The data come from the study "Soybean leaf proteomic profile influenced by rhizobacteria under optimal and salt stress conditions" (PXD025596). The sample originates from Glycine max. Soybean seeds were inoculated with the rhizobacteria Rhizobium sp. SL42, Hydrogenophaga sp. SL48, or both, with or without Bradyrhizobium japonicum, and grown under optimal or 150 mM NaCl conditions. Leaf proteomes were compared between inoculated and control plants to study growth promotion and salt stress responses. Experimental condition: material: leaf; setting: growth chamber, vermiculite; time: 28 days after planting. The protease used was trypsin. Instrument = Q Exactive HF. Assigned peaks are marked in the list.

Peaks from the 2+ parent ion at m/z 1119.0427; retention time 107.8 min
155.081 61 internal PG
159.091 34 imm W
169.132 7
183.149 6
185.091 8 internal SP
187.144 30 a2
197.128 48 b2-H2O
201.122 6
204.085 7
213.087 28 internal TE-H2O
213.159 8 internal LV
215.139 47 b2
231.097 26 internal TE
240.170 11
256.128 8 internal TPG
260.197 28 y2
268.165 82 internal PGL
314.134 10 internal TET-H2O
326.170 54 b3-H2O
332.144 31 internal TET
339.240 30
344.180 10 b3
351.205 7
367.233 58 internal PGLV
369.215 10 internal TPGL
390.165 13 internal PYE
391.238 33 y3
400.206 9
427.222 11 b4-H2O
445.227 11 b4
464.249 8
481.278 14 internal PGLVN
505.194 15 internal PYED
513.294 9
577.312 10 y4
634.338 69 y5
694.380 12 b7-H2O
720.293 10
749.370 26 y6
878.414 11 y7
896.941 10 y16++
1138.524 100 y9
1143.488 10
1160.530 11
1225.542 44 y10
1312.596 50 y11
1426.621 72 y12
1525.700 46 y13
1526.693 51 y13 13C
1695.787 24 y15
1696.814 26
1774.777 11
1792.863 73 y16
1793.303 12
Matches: {"LTETPGLVNSSPYEDGWMIK": "firm, 99%"}
Molecular formula: C100H153N23O33S; Monoisotopic mass: 2236.0722 Da; Precursor error: -0.6 ppm; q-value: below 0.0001; Neutral mass: 2236.071 Da